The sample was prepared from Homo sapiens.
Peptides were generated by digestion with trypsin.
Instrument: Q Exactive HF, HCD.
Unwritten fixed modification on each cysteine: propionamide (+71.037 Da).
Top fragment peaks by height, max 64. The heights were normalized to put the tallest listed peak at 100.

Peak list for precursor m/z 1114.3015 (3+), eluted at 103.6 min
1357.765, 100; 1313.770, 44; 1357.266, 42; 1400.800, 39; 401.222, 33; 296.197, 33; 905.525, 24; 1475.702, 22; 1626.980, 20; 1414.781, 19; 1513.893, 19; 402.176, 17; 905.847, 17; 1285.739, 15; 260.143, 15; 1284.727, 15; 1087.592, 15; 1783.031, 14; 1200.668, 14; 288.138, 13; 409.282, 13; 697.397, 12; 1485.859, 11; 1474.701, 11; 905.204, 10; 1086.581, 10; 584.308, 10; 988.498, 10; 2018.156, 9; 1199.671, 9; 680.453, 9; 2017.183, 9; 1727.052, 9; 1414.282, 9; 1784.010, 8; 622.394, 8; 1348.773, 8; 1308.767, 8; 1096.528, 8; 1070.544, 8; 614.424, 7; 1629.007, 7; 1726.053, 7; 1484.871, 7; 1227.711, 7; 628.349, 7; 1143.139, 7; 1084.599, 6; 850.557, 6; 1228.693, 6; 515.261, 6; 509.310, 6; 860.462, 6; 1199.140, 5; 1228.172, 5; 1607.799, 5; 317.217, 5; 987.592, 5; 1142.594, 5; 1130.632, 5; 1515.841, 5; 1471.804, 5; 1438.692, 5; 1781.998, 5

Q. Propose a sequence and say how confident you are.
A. LLCINPPLFEIYQVLLSPTQHHVALIGIK (98%)

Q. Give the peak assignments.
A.
mz,ion
317.217,y3
614.424,y6
850.557,y8
987.592,y9
1313.770,y12
1400.800,y13
1513.893,y14
1626.980,y15
1726.053,y16
2017.183,y18
1308.767,y23++
1357.266,y24++
1414.282,y25++
401.222,b3
628.349,b5
1199.671,y11-NH3
1348.773,y24-NH3++
515.261,LCIN internal
584.308,PPLFE internal
697.397,PPLFEI internal
1357.765,y24++ 13C
1414.781,y25++ 13C
1727.052,y16 13C

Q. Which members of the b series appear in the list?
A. b3 and b5.

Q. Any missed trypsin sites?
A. It has none.